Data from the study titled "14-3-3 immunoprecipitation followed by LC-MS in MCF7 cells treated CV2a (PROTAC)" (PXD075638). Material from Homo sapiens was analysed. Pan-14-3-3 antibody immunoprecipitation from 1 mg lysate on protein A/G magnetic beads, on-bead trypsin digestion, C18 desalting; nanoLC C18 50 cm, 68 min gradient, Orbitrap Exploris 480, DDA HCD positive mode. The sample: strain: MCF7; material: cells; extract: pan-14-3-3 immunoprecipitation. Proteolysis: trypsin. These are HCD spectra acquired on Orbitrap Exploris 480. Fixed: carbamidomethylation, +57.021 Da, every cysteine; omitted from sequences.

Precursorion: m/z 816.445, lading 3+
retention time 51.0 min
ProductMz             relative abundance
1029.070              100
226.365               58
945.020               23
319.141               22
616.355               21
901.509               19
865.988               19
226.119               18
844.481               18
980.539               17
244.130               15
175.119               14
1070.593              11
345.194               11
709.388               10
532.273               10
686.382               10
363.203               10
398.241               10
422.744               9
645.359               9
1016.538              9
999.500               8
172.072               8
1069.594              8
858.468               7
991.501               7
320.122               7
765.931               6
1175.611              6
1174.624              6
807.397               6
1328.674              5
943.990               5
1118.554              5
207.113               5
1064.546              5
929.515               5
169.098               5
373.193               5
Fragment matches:
- 169.10: int PA
- 175.12: y1
- 226.12: b3-H2O
- 244.13: b3
- 373.19: b4-H2O
- 616.36: y12++
- 709.39: y14++
- 765.93: y15++
- 865.99: y17++
- 901.51: y18++
- 945.02: y19++
- 980.54: y20++
- 1029.07: y21++
- 1174.62: y24++
Proposed sequence: VGSFPASAVTLADAGGLPATRPVHR
Posterior probability: 0.90
Mods: none
Theoretical neutral mass: 2446.3081 Da
Explained intensity: 50%
Backbone bonds with an ion: 11 of 24
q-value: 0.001
Precursor neutral mass: 2446.313 Da
Further peaks fit a co-eluting peptide: NGFIQSLKDDPSQSANVLGEAQK (3+), giving b2 172.07, b3 319.14, y5 532.27, y6 645.36, y8 858.47, y10 1016.54, b10 1118.55, y13 1328.67